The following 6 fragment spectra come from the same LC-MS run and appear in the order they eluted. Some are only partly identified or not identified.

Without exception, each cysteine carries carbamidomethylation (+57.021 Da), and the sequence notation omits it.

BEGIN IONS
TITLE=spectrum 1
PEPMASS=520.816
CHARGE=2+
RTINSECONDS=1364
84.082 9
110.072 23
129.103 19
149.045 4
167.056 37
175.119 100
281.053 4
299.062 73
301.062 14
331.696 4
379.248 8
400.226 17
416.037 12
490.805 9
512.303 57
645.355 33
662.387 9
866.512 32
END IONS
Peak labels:
m/z 175.119: y1 +R
m/z 662.387: y5
m/z 331.696: y5++
m/z 400.226: y6++ +H
m/z 379.248: b3 +KLH
m/z 866.512: b7
m/z 645.355: y5-NH3
m/z 512.303: precursor-NH3++
m/z 84.082: imm. K-NH3
m/z 110.072: imm. H
Proposed peptide: KLHPRPHR - uncertain

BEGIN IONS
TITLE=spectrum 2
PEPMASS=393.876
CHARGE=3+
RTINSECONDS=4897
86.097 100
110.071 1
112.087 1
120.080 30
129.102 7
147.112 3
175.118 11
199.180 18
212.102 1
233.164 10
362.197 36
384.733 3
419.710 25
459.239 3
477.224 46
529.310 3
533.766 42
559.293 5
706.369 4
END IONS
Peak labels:
m/z 175.118: y1 +R
m/z 362.197: y6++
m/z 419.710: y7++ +D
m/z 477.224: y8++ +D
m/z 533.766: y9++ +L
m/z 559.293: y5-NH3
m/z 199.180: a2
m/z 86.097: imm. L/I
m/z 112.087: imm. R-NH3
m/z 120.080: imm. F
Proposed peptide: ILDDFSTGRR - probable
Formula: C50H82N16O17 | Species: Pseudomonas putida | Order not shown by the fragments: F5-R9

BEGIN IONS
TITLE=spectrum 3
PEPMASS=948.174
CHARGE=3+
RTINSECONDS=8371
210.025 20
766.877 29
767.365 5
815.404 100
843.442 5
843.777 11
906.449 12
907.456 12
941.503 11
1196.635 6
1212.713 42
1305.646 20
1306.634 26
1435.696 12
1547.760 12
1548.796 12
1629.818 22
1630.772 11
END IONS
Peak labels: no assignments
Proposed peptide: unknown

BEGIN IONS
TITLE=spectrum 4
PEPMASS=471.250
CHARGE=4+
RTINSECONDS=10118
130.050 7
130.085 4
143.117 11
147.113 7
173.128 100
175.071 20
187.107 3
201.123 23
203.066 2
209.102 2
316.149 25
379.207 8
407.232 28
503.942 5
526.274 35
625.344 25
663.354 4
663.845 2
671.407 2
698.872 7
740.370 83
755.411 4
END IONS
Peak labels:
m/z 147.113: y1 +K
m/z 407.232: y7++
m/z 663.354: y11++
m/z 698.872: y12++ +A
m/z 755.411: y13++ +I
m/z 503.942: y13+++
m/z 203.066: b2 +DS
m/z 130.085: y1-NH3
m/z 175.071: a2
Proposed peptide: DSGIIAHLFDERNPAVK - probable
Formula: C83H132N24O26 | Species: Pseudomonas putida | Order not shown by the fragments: D1-S2, G3-I4, H7-D10, E11-V16

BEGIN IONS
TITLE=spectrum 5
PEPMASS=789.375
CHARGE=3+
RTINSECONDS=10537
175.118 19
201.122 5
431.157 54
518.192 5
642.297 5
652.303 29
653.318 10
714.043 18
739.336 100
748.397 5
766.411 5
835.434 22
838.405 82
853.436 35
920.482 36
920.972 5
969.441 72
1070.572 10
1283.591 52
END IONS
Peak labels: no assignments
Proposed peptide: no peptide assigned

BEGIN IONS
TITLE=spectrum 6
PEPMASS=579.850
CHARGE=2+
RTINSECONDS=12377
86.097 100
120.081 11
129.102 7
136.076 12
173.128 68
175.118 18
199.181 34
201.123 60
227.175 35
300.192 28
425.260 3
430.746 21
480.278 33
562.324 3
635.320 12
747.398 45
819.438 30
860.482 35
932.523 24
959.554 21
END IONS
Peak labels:
m/z 175.118: y1 +R
m/z 635.320: y5
m/z 819.438: y7 +AL
m/z 932.523: y8 +I
m/z 227.175: b2 +LL
m/z 199.181: a2
m/z 173.128: internal LS-CO
m/z 201.123: internal LS
m/z 86.097: imm. L/I
Proposed peptide: LLIALSEMIR - probable
Formula: C52H95N13O14S | Species: Pseudomonas putida | Order not shown by the fragments: A4-L5, S6-I9

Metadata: The sample originates from Pseudomonas putida KT2440. Sample details: strain: PaW85 (KT2440 isogenic); material: whole cells; genotype: rluA deletion; medium: M9 glucose + casamino acids; time: mid-log phase. Proteins were cut into peptides with trypsin. These spectra were measured on LTQ Orbitrap XL.